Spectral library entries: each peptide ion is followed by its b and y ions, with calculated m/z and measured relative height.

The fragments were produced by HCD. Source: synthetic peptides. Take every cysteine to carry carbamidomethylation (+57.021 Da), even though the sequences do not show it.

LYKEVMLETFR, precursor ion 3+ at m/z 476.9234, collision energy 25
- 552.278|100 <y4>
- 665.362|61 <y5>
- 423.235|56 <y3>
- 764.401|42 <b6>
- 576.808|29 <y9^2>
- 633.361|26 <b5>
- 658.339|26 <y10^2>
- 322.187|11 <y2>
- 333.184|9 <y5^2>
- 175.119|8 <y1>
- 877.485|7 <b7>
- 796.402|7 <y6>
- 1024.513|7 <y8>
- 382.704|6 <b6^2>
- 277.155|5 <b2>
- 895.471|4 <y7>
- 439.246|4 <b7^2>
- 398.705|2 <y6^2>
- 554.291|2 <b9^2>
- 212.121|2 <y3^2>
- 317.184|2 <b5^2>
- 1006.528|2 <b8>
- 405.250|2 <b3>
- 276.642|1 <y4^2>
- 503.768|1 <b8^2>

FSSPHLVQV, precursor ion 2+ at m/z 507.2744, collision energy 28
- 768.404|100 <b7>
- 779.441|80 <y7>
- 235.108|77 <b2>
- 866.473|73 <y8>
- 692.409|59 <y6>
- 118.086|52 <y1>
- 896.462|51 <b8>
- 669.336|51 <b6>
- 246.145|45 <y2>
- 595.356|39 <y5>
- 448.735|32 <b8^2>
- 556.251|25 <b5>
- 335.171|19 <b6^2>
- 384.706|12 <b7^2>
- 278.629|8 <b5^2>
- 345.213|6 <y3>
- 390.224|6 <y7^2>

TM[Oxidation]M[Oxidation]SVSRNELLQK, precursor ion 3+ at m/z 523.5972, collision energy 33
- 660.851|100 <y11^2>
- 587.333|56 <y10^2>
- 147.113|33 <y1>
- 249.090|33 <b2>
- 534.726|24 <b9^2>
- 734.368|19 <y12^2>
- 494.283|17 <y8^2>
- 543.817|17 <y9^2>
- 275.171|17 <y2>
- 388.255|11 <y3>
- 591.268|9 <b10^2>
- 501.340|8 <y4>
- 450.767|3 <y7^2>
- 396.126|3 <b3>
- 744.425|3 <y6>
- 1181.529|3 <b10>
- 470.205|2 <b8^2>
- 1068.445|2 <b9>
- 1173.659|2 <y10>
- 987.558|1 <y8>
- 483.158|1 <b4>
- 413.183|1 <b7^2>
- 630.382|1 <y5>
- 1294.613|1 <b11>
- 1086.627|1 <y9>

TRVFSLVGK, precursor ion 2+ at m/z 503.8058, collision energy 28
- 803.477|100 <b7>
- 204.134|97 <y2>
- 704.409|86 <b6>
- 860.499|40 <b8>
- 147.113|34 <y1>
- 303.203|22 <y3>
- 591.325|15 <b5>
- 749.456|8 <y7>
- 352.708|4 <b6^2>
- 650.387|4 <y6>
- 416.287|3 <y4>
- 258.156|3 <b2>
- 453.282|2 <y8^2>
- 357.224|2 <b3>
- 402.242|2 <b7^2>

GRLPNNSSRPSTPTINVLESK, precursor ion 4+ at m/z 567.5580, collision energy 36
- 634.329|100 <b12^2>
- 733.379|88 <b14^2>
- 689.383|69 <y6>
- 476.271|66 <y4>
- 234.145|63 <y2>
- 363.187|26 <y3>
- 575.340|25 <y5>
- 147.113|25 <y1>
- 327.214|24 <b3>
- 846.942|23 <b16^2>
- 583.805|19 <b11^2>
- 802.467|18 <y7>
- 491.762|18 <b9^2>
- 538.310|16 <b5>
- 789.921|13 <b15^2>
- 903.515|8 <y8>
- 652.353|6 <b6>
- 896.477|6 <b17^2>
- 682.855|5 <b13^2>
- 500.787|4 <y9^2>
- 808.436|4 <y15^2>
- 739.385|4 <b7>
- 489.255|3 <b14^3>
- 326.680|3 <b6^2>
- 826.417|3 <b8>
- 764.920|3 <y14^2>
- 982.518|2 <b9>
- 288.174|2 <y5^2>
- 269.658|2 <b5^2>
- 1000.567|2 <y9>

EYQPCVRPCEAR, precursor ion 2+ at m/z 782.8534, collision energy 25
- 718.332|100 <y11^2>
- 246.156|98 <y2>
- 1319.551|51 <b10>
- 175.119|27 <y1>
- 572.771|20 <y9^2>
- 421.172|11 <b3>
- 632.282|11 <y5>
- 1390.588|9 <b11>

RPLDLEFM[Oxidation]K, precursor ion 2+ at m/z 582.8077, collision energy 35
- 147.113|100 <y1>
- 724.399|95 <b6>
- 871.467|53 <b7>
- 482.272|49 <b4>
- 294.148|32 <y2>
- 441.217|20 <y3>
- 595.356|19 <b5>
- 1018.503|14 <b8>
- 683.343|7 <y5>
- 298.182|6 <b5^2>

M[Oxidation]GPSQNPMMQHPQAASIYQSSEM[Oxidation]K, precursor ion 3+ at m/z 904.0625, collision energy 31
- 1040.469|100 <y18^2>
- 597.255|90 <y5>
- 294.148|85 <y2>
- 205.064|71 <b2>
- 1455.678|59 <y13>
- 888.377|54 <y7>
- 631.250|45 <b6>
- 1088.493|36 <y9>
- 510.223|35 <y4>
- 147.113|34 <y1>
- 1230.567|31 <y11>
- 517.208|31 <b5>
- 302.117|28 <b3>
- 1097.490|23 <y19^2>
- 728.343|21 <y13^2>
- 1205.035|18 <y21^2>
- 725.313|18 <y6>
- 926.422|18 <y16^2>
- 1159.530|17 <y10>
- 212.099|17 <y3^2>
- 1358.626|16 <y12>
- 1118.443|16 <b10>
- 1253.562|16 <y22^2>
- 796.872|15 <y14^2>
- 389.149|14 <b4>
- 1161.519|13 <y20^2>